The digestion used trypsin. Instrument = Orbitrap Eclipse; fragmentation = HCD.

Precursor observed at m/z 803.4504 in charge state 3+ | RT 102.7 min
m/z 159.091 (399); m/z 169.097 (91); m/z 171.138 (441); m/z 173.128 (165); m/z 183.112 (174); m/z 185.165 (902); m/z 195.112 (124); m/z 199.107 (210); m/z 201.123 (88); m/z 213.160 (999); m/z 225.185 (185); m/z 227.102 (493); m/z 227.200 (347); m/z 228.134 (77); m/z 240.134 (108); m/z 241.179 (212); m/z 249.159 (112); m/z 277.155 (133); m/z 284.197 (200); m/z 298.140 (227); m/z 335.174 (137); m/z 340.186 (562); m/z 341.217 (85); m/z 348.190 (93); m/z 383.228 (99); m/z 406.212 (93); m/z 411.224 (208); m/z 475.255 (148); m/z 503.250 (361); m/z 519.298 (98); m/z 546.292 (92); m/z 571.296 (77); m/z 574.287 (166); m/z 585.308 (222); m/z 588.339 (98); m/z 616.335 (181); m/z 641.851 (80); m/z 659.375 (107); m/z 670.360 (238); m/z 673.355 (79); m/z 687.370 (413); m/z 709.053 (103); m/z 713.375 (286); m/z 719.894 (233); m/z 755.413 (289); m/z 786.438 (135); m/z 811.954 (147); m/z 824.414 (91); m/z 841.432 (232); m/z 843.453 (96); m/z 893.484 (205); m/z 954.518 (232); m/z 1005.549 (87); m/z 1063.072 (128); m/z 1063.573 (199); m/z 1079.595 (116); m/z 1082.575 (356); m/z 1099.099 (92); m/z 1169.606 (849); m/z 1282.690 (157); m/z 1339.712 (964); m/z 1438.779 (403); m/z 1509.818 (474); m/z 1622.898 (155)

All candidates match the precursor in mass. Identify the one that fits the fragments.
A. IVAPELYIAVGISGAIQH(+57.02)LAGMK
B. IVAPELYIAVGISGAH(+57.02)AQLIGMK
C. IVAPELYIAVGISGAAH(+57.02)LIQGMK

Select A (IVAPELYIAVGISGAIQH(+57.02)LAGMK). b and y ions matched: 24 for A, 20 for B and 20 for C.

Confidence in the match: fairly confident, 90%
Interpreted peaks: 169.097 int. AP | 173.128 int. IS-CO | 183.112 int. IS-H2O | 185.165 a2+ | 199.107 int. PE-CO | 201.123 int. IS | 213.160 b2+ | 227.102 int. PE | 228.134 int. AVG | 249.159 int. LY-CO | 277.155 int. LY | 284.197 b3+ | 298.140 int. APE | 335.174 y3+ | 340.186 int. PEL | 341.217 int. IAVG | 348.190 int. YIA | 406.212 y4+ | 411.224 int. APEL | 503.250 int. PELY | 519.298 y5+ | 585.308 y11++ | 616.335 int. PELYI | 641.851 y12++ | 670.360 y13++ | 687.370 int. PELYIA | 709.053 y20+++ | 713.375 y6+ | 719.894 y14++ | 755.413 y15++ | 786.438 b7+ | 811.954 y16++ | 824.414 y7-NH3+ | 841.432 y7+ | 893.484 y17++ | 954.518 y8+ | 1005.549 y19-H2O++ | 1063.072 y20++ | 1063.573 y20++ isotope | 1082.575 y10+ | 1169.606 y11+ | 1282.690 y12+ | 1339.712 y13+ | 1438.779 y14+ | 1509.818 y15+ | 1622.898 y16+